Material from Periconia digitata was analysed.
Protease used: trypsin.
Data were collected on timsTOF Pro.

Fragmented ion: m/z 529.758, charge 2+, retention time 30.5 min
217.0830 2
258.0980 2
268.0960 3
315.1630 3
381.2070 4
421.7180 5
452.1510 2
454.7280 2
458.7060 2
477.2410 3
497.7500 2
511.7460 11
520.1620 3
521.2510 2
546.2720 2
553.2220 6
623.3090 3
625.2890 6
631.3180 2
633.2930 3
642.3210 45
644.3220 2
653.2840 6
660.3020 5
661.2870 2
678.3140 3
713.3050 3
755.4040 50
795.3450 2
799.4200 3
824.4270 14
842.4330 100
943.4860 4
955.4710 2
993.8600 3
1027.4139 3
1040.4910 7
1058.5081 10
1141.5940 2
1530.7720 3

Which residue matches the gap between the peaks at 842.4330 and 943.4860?
Here the gap is 101.0530, a match for threonine (T) with its residue mass of 101.0477.

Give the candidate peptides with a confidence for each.
DTSLNFSFK
Estimated probability: 99%

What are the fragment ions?
217.0830 b2+, 315.1630 int. SLN, 381.2070 y3+, 421.7180 y7++, 521.2510 prec-NH3++, 625.2890 y5-NH3+, 642.3210 y5+, 660.3020 b6-H2O+, 661.2870 b6-NH3+, 678.3140 b6+, 755.4040 y6+, 824.4270 y7-H2O+, 842.4330 y7+, 943.4860 y8+, 1058.5081 prec+

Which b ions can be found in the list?
b2 and b6.

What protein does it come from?
Poly(A)+ RNA export protein (PDIGIT_LOCUS11850, A0A9W4UM52), residues 251 to 259.

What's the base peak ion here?
m/z 842.4330 is labelled y7+, which refers to the last 7 residues (SLNFSFK), charge 1+.